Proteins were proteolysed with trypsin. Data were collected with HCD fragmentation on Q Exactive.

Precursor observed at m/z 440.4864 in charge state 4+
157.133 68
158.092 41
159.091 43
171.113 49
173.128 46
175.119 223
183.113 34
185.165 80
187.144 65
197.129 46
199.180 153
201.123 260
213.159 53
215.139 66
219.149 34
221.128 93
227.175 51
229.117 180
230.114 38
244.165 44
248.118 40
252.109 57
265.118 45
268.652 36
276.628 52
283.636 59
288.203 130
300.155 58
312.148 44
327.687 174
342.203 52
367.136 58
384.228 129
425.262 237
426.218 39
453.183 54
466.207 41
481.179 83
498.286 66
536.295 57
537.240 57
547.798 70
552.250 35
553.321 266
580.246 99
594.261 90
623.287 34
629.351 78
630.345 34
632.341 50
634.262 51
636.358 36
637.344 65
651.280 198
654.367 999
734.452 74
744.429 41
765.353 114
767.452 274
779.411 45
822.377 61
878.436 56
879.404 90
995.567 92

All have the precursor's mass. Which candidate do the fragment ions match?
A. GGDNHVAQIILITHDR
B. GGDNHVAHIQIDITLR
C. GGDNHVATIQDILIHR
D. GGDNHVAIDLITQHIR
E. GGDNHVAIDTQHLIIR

D, namely GGDNHVAIDLITQHIR. Count of matched b and y ions: 4 for A, 5 for B, 5 for C, 13 for D and 9 for E.

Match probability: 99%
Annotated peaks:
- y_1-NH3, 158.09
- int(VA), 171.11
- y_1, 175.12
- int(IT-CO), 187.14
- int(IT-H2O), 197.13
- int(LI-CO), 199.18
- int(ID-CO), 201.12
- int(IT), 215.14
- int(LI), 227.18
- int(ID), 229.12
- int(TQ), 230.11
- int(NH), 252.11
- y_4-NH3(2+), 268.65
- y_2, 288.20
- int(AID), 300.16
- y_5(2+), 327.69
- int(IDL), 342.20
- int(DNH), 367.14
- y_6(2+), 384.23
- y_3, 425.26
- a_5, 453.18
- int(DNHV), 466.21
- b_5, 481.18
- y_8(2+), 498.29
- y_4-NH3, 536.30
- a_6, 552.25
- y_4, 553.32
- b_6, 580.25
- a_7, 623.29
- b_7-NH3, 634.26
- y_5-H2O, 636.36
- y_5-NH3, 637.34
- b_7, 651.28
- y_5, 654.37
- y_6, 767.45
- y_8, 995.57